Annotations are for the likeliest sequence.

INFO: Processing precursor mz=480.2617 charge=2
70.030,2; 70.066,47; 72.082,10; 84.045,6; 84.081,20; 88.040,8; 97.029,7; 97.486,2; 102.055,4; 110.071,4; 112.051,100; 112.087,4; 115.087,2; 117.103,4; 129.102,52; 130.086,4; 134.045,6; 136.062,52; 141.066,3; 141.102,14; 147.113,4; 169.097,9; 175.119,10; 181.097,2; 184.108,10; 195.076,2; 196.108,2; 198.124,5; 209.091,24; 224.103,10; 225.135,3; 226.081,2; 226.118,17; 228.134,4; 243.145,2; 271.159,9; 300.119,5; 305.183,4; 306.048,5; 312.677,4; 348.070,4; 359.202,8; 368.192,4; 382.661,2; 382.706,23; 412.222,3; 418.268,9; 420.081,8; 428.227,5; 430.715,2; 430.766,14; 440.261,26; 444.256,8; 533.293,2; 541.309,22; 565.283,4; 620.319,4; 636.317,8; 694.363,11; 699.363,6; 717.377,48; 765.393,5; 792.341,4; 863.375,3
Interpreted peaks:
immonium P 70.07
immonium K-NH3 84.08
immonium D 88.04
y1-H2O+ 129.10
y1-NH3+ 130.09
y1+ 147.11
b2-H2O+ 225.14
b2-NH3+ 226.12
b2+ 243.15
PSD internal 300.12
y3+ 305.18
y4+ 418.27
y5+ 533.29
y6+ 620.32
y7-H2O+ 699.36
y7+ 717.38
Putative peptide: NKPSDLGTK (prob. 99%)
Calculated monoisotopic mass: 958.5084 Da
Explained intensity: 33%
Cleavages seen: 6 of 8
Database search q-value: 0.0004

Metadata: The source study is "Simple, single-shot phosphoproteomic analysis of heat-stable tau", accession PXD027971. The study's record names Macaca mulatta and Rattus norvegicus. Recorded for this sample: material: dorsolateral prefrontal cortex; time: 7 years of age; age group: young; extract: heat-stable fraction, TiO2 phosphopeptide enrichment. Protease used: trypsin. The mass spectrometer was Q Exactive.